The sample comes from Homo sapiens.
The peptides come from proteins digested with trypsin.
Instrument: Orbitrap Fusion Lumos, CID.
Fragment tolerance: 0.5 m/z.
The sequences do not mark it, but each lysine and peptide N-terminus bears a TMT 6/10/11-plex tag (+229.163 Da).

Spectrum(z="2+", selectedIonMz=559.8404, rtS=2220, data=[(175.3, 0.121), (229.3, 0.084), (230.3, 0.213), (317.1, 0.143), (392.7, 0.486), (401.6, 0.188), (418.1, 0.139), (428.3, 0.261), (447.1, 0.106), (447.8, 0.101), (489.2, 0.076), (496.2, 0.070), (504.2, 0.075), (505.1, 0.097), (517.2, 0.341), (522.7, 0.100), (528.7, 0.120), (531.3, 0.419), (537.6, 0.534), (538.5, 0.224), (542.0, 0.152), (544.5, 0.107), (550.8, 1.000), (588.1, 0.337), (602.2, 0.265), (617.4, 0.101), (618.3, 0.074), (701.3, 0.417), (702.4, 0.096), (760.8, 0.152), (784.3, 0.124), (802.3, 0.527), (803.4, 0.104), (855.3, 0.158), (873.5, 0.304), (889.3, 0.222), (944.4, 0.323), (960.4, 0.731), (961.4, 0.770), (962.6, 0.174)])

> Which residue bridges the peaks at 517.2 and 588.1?
Between the peaks lies a gap of 70.9, matching alanine (A), for which the residue mass is 71.0.

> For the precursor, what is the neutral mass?
Neutral mass = 2 × (m/z − 1.00728) = 1117.666 Da.

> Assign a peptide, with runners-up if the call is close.
STVALTAAR
Certainty: high, 99%

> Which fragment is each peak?
y3 or b1	317.1
y8++	401.6
b2 or y4	418.1
a3	489.2
b3	517.2
y5	531.3
precursor-H2O++	550.8
b4	588.1
y6	602.2
y7	701.3
y7 iso1	702.4
b6-H2O or y8-H2O	784.3
y8	802.3
y8 iso1	803.4
b7-H2O	855.3
b7	873.5
b8	944.4

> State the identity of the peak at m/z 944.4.
For m/z 944.4, the assignment is b8: the first 8 residues (STVALTAA), charge 1+.

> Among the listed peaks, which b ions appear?
b3, b4, b7 and b8.

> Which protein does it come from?
RNA cytidine acetyltransferase (NAT10, Q9H0A0), residues 278 to 286.

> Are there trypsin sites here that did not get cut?
Missed cleavages: none.